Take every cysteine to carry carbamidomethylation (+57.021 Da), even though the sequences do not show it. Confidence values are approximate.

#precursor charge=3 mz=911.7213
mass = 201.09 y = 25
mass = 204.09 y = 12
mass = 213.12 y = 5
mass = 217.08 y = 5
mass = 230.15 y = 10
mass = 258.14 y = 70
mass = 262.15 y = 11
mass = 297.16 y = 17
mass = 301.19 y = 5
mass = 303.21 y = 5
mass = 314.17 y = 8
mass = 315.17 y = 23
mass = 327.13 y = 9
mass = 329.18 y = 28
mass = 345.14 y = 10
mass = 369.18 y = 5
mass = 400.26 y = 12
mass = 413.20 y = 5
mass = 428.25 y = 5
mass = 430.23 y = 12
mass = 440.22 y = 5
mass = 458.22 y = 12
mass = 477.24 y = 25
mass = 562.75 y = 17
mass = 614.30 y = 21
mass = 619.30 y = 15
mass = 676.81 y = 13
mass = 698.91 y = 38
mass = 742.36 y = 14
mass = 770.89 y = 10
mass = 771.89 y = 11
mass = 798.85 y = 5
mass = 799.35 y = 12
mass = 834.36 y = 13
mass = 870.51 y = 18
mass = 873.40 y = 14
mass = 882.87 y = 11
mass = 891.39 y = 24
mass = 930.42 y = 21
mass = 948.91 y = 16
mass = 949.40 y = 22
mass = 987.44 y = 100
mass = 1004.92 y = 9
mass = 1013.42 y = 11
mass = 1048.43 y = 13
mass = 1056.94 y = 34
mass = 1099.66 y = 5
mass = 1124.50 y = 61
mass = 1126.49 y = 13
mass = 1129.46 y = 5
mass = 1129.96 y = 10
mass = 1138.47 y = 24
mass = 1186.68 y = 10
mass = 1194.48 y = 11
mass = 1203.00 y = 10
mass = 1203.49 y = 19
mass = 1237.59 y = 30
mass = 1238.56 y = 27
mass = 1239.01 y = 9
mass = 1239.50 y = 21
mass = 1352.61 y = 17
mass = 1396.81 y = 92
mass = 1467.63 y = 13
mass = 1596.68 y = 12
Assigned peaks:
262.15	y2
477.24	y4
614.30	y5
742.36	y6
873.40	y7
930.42	y8
987.44	y9
1124.50	y10
562.75	y10^2+
1237.59	y11
619.30	y11^2+
1352.61	y12
676.81	y12^2+
1467.63	y13
1596.68	y14
798.85	y14^2+
834.36	y15^2+
891.39	y16^2+
948.91	y17^2+
1013.42	y18^2+
1056.94	y19^2+
1138.47	y20^2+
1203.00	y21^2+
258.14	b3
329.18	b4
458.22	b5
882.87	y16-17^2+
1004.92	y18-17^2+
1129.46	y20-18^2+
1129.96	y20-17^2+
1194.48	y21-17^2+
440.22	b5-18
1048.43	b10-18
230.15	a3
301.19	a4
430.23	a5
201.09	internal-AE
217.08	internal-SE
314.17	internal-IAE
1203.49	y21^2+ iso1
Sequence: SGIAEYSEDNAEDDLHGGMQHSQSR
Probability correct: 99%
PTMs: none
Formula: C109H165N35O46S
Monoisotopic mass: 2732.1369 Da
Precursor error: +1.9 ppm
Intensity explained: 66%
Backbone bonds with an ion: 20 of 24
Species: Dreissena polymorpha
Likely also present: VTNIPISTKPIEVEKR/2 at m/z 912.53, with y2 303.21, b3 315.17, b4 428.25, y7 870.51, y10 1186.68, y12 1396.81

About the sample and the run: Organism of origin: Dreissena polymorpha. Enzyme used for proteolysis: trypsin. Tandem mass spectra were obtained on Q Exactive HF.